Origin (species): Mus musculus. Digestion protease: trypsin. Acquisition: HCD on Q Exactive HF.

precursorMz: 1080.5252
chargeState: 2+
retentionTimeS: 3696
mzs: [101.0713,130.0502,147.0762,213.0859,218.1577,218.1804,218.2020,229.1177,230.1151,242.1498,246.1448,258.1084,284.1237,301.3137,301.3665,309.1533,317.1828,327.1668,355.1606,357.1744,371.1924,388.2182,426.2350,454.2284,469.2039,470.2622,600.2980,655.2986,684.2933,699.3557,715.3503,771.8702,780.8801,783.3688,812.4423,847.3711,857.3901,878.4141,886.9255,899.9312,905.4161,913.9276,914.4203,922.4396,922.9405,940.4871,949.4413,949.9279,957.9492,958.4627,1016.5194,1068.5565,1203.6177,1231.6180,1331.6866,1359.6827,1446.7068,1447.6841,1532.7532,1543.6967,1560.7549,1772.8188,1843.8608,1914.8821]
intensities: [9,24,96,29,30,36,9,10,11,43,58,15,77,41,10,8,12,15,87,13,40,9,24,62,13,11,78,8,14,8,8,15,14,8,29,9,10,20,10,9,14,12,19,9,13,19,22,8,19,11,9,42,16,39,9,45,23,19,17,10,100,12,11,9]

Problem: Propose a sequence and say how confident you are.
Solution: IQEVWRQQYQSNPDAAVQ (confident)

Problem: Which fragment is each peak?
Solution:
1560.7549,b12
147.0762,y1
355.1606,internal-PDAA
600.2980,y6
284.1237,internal-PDA
454.2284,internal-PDAAV
246.1448,y2
1359.6827,b10
242.1498,b2
1068.5565,b8
371.1924,b3
1231.6180,b9
812.4423,b6
213.0859,internal-PD
130.0502,y1-17
1446.7068,b11
949.4413,b16-17(2+)
878.4141,b14-17(2+)
940.4871,b7
957.9492,b16(2+)
1532.7532,a12
1203.6177,a9
771.8702,b12-18(2+)
258.1084,internal-QE
780.8801,b12(2+)
357.1744,internal-QEV
922.9405,b15(2+) 13C
913.9276,b15-17(2+)
317.1828,y3
1772.8188,b14
470.2622,b4
230.1151,internal-QE-28
1843.8608,b15
886.9255,b14(2+)
229.1177,y2-17
922.4396,b15(2+)
1331.6866,a10
388.2182,y4
1914.8821,b16
101.0713,Q immonium
783.3688,y8-18
715.3503,b11-17(2+)

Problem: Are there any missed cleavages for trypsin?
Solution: 1 found, after R6.

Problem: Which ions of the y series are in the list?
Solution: y1, y2, y3, y4 and y6.

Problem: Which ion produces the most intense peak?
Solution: The peak at m/z 1560.7549 belongs to b12, i.e. the first 12 residues (IQEVWRQQYQSN), charge 1+.

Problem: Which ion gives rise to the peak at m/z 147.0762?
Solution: The peak at m/z 147.0762 comes from y1, that is, the last residue (Q), charge 1+.